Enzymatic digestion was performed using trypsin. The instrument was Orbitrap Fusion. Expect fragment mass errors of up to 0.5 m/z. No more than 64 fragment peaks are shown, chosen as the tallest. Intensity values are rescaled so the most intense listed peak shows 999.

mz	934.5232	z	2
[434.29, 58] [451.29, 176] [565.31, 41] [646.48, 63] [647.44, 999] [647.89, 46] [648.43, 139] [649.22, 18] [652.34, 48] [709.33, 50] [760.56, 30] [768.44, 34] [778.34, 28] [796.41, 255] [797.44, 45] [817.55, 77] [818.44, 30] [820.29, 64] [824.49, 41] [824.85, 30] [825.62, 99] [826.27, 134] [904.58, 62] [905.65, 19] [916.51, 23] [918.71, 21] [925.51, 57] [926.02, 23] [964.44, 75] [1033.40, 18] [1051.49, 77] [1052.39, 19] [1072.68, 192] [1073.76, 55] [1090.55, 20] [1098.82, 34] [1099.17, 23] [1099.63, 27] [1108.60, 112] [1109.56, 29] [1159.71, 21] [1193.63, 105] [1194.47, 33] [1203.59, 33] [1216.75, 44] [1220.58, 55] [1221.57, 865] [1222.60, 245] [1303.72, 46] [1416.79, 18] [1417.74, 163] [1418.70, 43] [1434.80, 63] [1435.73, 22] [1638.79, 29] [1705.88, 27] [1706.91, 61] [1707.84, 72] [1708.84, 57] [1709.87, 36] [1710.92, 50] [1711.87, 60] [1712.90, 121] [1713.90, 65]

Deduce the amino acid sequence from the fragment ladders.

The precursor's neutral mass is 1867.032 Da, given m/z 934.5232 and charge 2+.

y ladder, starting at 19.018 for water plus a proton, read from the C-terminus:
y1 451.29: +432.27 = K(+304.21)
y3 647.44: +196.15 = a gap, perhaps P + V
y4 760.56: +113.12 = L/I
y5 817.55: +56.99 = G
y6 904.58: +87.03 = S
y8 1072.68: +168.10 = a gap, perhaps A + P
y9 1159.71: +87.03 = S
y10 1216.75: +57.04 = G
y11 1303.72: +86.97 = S
y12 1434.80: +131.08 = M
End of the y ladder to MH+: 433.24 = E with the terminal +304.21

b ladder, starting at 1.007 for a proton, read from the N-terminus:
b2 565.31: +564.30 = a gap, perhaps E + M, or F + L/I, or L/I + M(+15.99), or P + Y, after taking off the terminal +304.21
b3 652.34: +87.03 = S
b4 709.33: +56.99 = G
b5 796.41: +87.08 = S
b7 964.44: +168.03 = a gap, perhaps A + P
b8 1051.49: +87.05 = S
b9 1108.60: +57.11 = G
b10 1221.57: +112.97 = L/I
b12 1417.74: +196.17 = a gap, perhaps P + V
MH+ minus water minus the last b ion: 432.29 = K(+304.21)

That gives [+304.2071]-EMSGS{168.03}SGL{196.17}K[+304.2071]; these steps do not settle the rest. Each L may be isoleucine.

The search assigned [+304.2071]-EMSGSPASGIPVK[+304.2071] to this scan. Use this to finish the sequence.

PA accounts for the 168.03 gap (calc. 168.090).
PV accounts for the 196.17 gap (calc. 196.121).
Peptide mass: 1867.037 Da (calculated).

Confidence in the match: 99%
Fragment annotation:
ion	m/z
y3	647.44
b10	1221.57
b5	796.41
b10 isotope	1222.60
y8	1072.68
y1	451.29
b12	1417.74
b9	1108.60
a10	1193.63
y5	817.55
b8	1051.49
b7	964.44
y12	1434.80
y6	904.58
p-H2O 2+	925.51
y8 isotope	1073.76
b4	709.33
b3	652.34
y11	1303.72
b5 isotope	797.44
y10	1216.75
b12 isotope	1418.70
b2	565.31
a5	768.44
b10-H2O	1203.59
y4	760.56
y5 isotope	818.44
b9 isotope	1109.56
b5-H2O	778.34
y12 isotope	1435.73
y9	1159.71
b9-H2O	1090.55
b8 isotope	1052.39
y6 isotope	905.65
b8-H2O	1033.40
y12-H2O	1416.79